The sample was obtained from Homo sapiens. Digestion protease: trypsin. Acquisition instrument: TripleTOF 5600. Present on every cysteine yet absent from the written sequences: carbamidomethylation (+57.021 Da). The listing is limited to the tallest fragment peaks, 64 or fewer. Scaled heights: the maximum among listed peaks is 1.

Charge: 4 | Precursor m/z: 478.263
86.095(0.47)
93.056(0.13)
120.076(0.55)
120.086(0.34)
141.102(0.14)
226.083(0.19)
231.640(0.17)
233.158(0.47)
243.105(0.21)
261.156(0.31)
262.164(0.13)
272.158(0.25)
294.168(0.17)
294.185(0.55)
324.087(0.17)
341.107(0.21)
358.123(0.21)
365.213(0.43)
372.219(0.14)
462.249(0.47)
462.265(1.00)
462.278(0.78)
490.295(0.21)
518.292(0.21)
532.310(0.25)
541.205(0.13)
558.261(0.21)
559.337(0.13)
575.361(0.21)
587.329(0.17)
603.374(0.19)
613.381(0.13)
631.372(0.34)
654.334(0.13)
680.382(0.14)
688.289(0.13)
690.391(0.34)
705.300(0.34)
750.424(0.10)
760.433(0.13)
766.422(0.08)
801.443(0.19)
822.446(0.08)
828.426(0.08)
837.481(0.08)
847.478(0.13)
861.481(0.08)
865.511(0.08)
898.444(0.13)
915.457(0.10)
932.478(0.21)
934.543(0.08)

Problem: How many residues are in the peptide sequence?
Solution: Length: 17 residues.

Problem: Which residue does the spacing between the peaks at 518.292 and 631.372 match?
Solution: gap=113.080; residue=leucine or isoleucine (L/I); residue mass=113.084

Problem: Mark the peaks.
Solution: 462.27 y4, 294.19 y2, 86.10 immonium L/I, 365.21 y3, 690.39 y6, 631.37 b6, 261.16 b2, 272.16 TGL internal, 518.29 b5, 575.36 y5, 932.48 y8, 231.64 y4^2, 760.43 b7-18, 613.38 b6-18, 847.48 b8-18, 915.46 y8-17

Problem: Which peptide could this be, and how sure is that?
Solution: LFVTGLFSLNQDIPAFK (confidence 0.99)

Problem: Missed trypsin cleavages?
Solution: None present.

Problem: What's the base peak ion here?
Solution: That peak, m/z 462.265, is y4: the last 4 residues (PAFK), charge 1+.

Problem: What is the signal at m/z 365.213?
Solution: At m/z 365.213: y3, corresponding to the last 3 residues (AFK), charge 1+.

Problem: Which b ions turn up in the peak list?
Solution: b2, b5 and b6.